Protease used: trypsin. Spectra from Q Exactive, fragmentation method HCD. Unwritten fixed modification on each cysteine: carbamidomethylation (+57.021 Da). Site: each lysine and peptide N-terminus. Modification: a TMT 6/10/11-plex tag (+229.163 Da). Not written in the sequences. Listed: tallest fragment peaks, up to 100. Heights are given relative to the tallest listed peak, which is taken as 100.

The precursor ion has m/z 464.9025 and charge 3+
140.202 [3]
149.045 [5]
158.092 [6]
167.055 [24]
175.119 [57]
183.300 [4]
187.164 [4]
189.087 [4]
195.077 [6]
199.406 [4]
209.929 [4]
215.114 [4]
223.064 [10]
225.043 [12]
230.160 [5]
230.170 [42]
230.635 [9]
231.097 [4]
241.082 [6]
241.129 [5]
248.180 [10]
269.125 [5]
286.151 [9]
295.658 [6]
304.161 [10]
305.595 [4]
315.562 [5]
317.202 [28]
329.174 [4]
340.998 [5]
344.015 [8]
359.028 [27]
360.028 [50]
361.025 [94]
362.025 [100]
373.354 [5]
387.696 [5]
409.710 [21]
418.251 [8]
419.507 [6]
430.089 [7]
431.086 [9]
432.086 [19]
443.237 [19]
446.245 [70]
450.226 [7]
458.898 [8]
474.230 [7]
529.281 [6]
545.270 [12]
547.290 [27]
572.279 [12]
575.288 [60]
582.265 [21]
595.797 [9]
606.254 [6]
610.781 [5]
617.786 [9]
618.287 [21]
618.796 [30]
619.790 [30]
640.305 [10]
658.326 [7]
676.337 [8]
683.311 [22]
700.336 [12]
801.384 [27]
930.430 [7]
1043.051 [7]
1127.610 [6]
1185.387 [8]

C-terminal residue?
Arginine (R).

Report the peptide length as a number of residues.
Residue count: 9.

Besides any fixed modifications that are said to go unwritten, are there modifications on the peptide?
No, none to report.

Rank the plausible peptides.
- SEETQERER (0.99)

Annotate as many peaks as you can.
175.119 (y(1)), 304.161 (y(2)), 230.635 (y(3)^2+), 409.710 (y(6)^2+), 474.230 (y(7)^2+), 317.202 (b(1)), 446.245 (b(2)), 575.288 (b(3)), 676.337 (b(4)), 545.270 (b(7)^2+), 158.092 (y(1)-NH3), 286.151 (y(2)-H2O), 443.237 (y(3)-NH3), 572.279 (y(4)-NH3), 700.336 (y(5)-NH3), 801.384 (y(6)-NH3), 930.430 (y(7)-NH3), 658.326 (b(4)-H2O), 418.251 (a(2)), 547.290 (a(3)), 458.898 (precursor-H2O^3+), 230.170 (whole tag)

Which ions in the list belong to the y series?
y1, y2, y3, y6 and y7.

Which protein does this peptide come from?
Eukaryotic translation initiation factor 4B (EIF4B, P23588), residues 409 to 417.

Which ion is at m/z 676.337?
The annotation at m/z 676.337 is b(4), which stands for the first 4 residues (SEET), charge 1+.

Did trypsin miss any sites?
The peptide has 1, after R7.